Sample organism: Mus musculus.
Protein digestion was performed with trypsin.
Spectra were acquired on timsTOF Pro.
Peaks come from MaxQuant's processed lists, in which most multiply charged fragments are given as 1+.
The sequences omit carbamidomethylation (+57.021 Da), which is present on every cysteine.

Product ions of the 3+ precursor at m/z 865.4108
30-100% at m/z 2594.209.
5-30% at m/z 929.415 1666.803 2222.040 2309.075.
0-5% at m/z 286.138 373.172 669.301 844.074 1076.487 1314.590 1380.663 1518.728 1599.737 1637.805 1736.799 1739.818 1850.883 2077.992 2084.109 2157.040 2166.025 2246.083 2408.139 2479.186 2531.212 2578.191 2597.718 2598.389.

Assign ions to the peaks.
669.301: y5+, 929.415: y7+, 1076.487: y8+, 1314.590: y10+, 1599.737: y12+, 1736.799: y13+, 2077.992: y16+, 2222.040: y18+, 2309.075: y19+, 2408.139: y20+, 2479.186: y21+, 286.138: b3+, 373.172: b4+, 1518.728: b14+, 844.074: p-CH4SO+++, 2594.209: p+

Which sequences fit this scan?
DAVSGSEVLHWVTHFPYPM[Oxidation]YSR
Estimated probability: 0.99

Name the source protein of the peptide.
StAR-related lipid transfer protein 7, mitochondrial (Stard7, Q8R1R3), residues 208 to 229.

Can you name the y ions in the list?
y5, y7, y8, y10, y12, y13, y16, y18, y19, y20 and y21.